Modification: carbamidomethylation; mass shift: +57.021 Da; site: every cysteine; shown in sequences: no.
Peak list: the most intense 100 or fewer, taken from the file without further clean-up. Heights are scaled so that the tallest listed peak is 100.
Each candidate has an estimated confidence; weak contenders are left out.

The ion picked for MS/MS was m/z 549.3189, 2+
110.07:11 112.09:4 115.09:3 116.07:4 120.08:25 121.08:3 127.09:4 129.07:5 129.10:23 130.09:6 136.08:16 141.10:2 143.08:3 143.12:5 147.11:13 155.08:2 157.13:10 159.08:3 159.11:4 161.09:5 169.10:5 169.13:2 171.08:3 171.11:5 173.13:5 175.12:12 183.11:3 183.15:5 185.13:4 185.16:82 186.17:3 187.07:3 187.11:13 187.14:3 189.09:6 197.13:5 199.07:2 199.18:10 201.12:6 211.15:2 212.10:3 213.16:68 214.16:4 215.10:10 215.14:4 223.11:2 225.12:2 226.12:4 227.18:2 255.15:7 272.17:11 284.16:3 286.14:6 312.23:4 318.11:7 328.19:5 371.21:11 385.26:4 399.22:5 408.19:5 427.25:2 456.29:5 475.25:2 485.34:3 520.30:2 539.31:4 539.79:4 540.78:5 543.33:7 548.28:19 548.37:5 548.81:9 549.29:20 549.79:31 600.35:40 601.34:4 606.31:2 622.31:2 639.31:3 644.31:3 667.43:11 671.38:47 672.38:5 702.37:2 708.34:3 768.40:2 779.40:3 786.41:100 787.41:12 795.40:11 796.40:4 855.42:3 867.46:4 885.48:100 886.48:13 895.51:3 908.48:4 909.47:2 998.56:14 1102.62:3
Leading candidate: VLVDAGSALPR [99%]
Theoretical neutral mass: 1096.6241 Da
Bonds covered: 10 of 10
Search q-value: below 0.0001
Measured neutral mass: 1096.623 Da
Order taken from the database: none
Peak annotations:
112.09: imm R-NH3
129.07: AG internal
157.13: AL-CO internal
159.08: SA internal
175.12: y1
183.15: LP-CO internal
185.13: AL internal
185.16: a2
186.17: a2+i
187.07: DA internal
187.11: VD-CO internal
211.15: LP internal
213.16: b2
214.16: b2+i
215.10: VD internal
255.15: y2-NH3
272.17: y2
286.14: VDA internal
312.23: b3
328.19: LVD internal
385.26: y3
399.22: LVDA internal
427.25: b4
456.29: y4
543.33: y5
600.35: y6
671.38: y7
672.38: y7+i
768.40: y8-H2O
786.41: y8
787.41: y8+i
867.46: y9-H2O
885.48: y9
886.48: y9+i
998.56: y10

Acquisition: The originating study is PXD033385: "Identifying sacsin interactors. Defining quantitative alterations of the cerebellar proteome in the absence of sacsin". Species in the dataset: Homo sapiens and Mus musculus. Conditions of this sample: strain: C57BL/6; material: cerebellum; genotype: wild type; extract: whole tissue lysate (8 M urea); method: Orbitrap Exploris 480. Digest: trypsin. Which fragmentation method? HCD.